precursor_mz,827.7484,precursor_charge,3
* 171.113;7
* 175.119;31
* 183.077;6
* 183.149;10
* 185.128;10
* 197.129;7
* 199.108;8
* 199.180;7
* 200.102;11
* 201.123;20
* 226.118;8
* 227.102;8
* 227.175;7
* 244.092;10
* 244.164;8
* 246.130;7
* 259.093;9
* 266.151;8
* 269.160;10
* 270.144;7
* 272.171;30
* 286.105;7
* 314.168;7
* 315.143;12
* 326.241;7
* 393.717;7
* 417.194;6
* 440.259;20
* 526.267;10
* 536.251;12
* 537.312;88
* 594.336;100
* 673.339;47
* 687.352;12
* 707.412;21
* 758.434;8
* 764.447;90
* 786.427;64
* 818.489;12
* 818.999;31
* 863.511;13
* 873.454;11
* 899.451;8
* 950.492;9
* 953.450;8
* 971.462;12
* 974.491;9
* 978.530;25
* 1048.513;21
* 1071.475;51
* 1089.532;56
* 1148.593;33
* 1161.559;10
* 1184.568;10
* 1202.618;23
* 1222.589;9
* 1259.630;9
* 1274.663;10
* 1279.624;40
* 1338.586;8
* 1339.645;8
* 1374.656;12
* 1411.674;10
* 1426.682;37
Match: RNSPAFLSTDLGDEDVGLGPPAPR
Match probability: 99%
Modifications: none | Elemental formula: C107H169N31O37 | Calculated monoisotopic mass: 2480.2296 Da | Mass error: -2.5 ppm | Share of listed intensity explained: 62% | Cleavages seen: 18 of 23 | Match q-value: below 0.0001 | Observed mass: 2480.223 Da | Order taken from the database: R1-A5, P21-A22
Matched peaks:
int(LG) 171.113
y1 175.119
int(LS) 201.123
int(PPA) 266.151
y5^2+ 269.160
y2 272.171
b7^2+ 393.717
int(LSTD) 417.194
y4 440.259
b5 526.267
y5 537.312
y6 594.336
b6 673.339
y7 707.412
y8 764.447
b7 786.427
y9 863.511
b8 873.454
b9 974.491
y10 978.530
b10 1089.532
b11 1202.618
y12 1222.589
b12 1259.630
y13 1279.624
b13 1374.656

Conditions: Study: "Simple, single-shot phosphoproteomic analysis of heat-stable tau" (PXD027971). The study covers Macaca mulatta and Rattus norvegicus. Recorded for this sample: material: dorsolateral prefrontal cortex; time: 19.5 years of age; age group: aged, low tau phosphorylation; extract: heat-stable fraction, total lysate (unenriched). The peptides come from proteins digested with trypsin. Analysis was carried out on Q Exactive.